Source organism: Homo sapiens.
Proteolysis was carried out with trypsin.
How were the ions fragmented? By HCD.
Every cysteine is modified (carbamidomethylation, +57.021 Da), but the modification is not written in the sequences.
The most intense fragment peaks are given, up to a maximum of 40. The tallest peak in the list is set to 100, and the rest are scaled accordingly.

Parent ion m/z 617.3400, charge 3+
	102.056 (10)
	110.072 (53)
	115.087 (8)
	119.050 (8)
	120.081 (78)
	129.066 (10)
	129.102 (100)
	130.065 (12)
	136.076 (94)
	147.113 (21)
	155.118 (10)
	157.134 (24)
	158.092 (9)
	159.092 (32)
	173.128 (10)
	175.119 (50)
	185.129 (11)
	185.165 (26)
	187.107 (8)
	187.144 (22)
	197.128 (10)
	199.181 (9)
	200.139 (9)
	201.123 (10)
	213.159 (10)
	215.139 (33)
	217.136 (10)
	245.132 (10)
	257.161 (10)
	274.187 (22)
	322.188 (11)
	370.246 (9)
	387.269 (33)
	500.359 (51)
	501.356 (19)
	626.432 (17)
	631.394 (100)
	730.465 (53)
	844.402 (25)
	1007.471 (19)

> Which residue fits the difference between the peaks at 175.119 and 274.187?
A residue mass of 99.068, that of valine (V), matches the observed gap of 99.068.

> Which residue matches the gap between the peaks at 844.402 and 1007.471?
The spacing comes out at 163.069. That corresponds to tyrosine (Y), residue mass 163.063.

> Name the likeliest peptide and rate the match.
ALAKSEEDYLVMIIVR (99%)

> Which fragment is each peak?
102.056: imm(E)
136.076: imm(Y)
157.134: a2+
158.092: y1-NH3+
175.119: y1+
185.129: b2+
185.165: int. LV-CO
200.139: int. AK
213.159: int. LV
217.136: int. MI-CO
245.132: int. MI
257.161: y2-NH3+
274.187: y2+
370.246: y3-NH3+
387.269: y3+
500.359: y4+
631.394: y5+
730.465: y6+
844.402: b8+
1007.471: b9+

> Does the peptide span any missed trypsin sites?
Uncut after K4; total 1.

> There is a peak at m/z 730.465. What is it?
m/z 730.465 is identified as y6+, representing the last 6 residues (VMIIVR), charge 1+.

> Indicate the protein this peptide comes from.
RNA-binding protein 15 (RBM15, Q96T37), residues 939 to 954.

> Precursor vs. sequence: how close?
Referenced to the computed m/z of 617.3413, the error is -2.0 ppm.